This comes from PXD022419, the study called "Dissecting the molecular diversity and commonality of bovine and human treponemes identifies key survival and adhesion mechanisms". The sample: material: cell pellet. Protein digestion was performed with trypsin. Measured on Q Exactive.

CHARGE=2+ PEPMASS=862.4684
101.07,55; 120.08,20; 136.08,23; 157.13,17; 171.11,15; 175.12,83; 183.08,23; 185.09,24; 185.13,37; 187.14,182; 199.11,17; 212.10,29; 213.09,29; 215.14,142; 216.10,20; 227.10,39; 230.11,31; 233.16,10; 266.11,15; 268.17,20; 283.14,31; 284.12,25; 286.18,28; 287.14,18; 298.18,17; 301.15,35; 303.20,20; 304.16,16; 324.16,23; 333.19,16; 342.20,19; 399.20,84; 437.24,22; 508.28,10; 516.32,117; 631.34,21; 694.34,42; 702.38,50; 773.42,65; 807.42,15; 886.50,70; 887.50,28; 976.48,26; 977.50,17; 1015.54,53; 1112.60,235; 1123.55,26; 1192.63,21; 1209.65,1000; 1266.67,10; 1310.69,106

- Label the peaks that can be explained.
  * 175.12 = y1
* 304.16 = y2
* 516.32 = y4
* 631.34 = y5
* 702.38 = y6
* 773.42 = y7
* 886.50 = y8
* 1015.54 = y9
* 508.28 = y9^2
* 1112.60 = y10
* 1209.65 = y11
* 1310.69 = y12
* 215.14 = b2
* 286.18 = b3
* 287.14 = y2-17
* 1192.63 = y11-17
* 268.17 = b3-18
* 187.14 = a2
* 157.13 = LA-28 internal
* 171.11 = TP-28 internal
* 185.13 = LA internal
* 199.11 = TP internal
* 212.10 = QT-18 internal
* 227.10 = PE internal
* 230.11 = QT internal
* 283.14 = AQT-18 internal
* 301.15 = AQT internal
* 324.16 = PPE internal
* 342.20 = IVE internal
* 437.24 = PPEL internal
* 101.07 = Imm-Q

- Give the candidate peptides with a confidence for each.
  TLAQTPPELAADIVER
How sure: firm

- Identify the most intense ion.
  m/z 1209.65: y11, the last 11 residues (PPELAADIVER), charge 1+.

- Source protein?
  Cell shape-determining protein MreB (mreB, A0A0B7GWY9, Treponema phagedenis), residues 267 to 282; number of other genes with the same peptide: 1.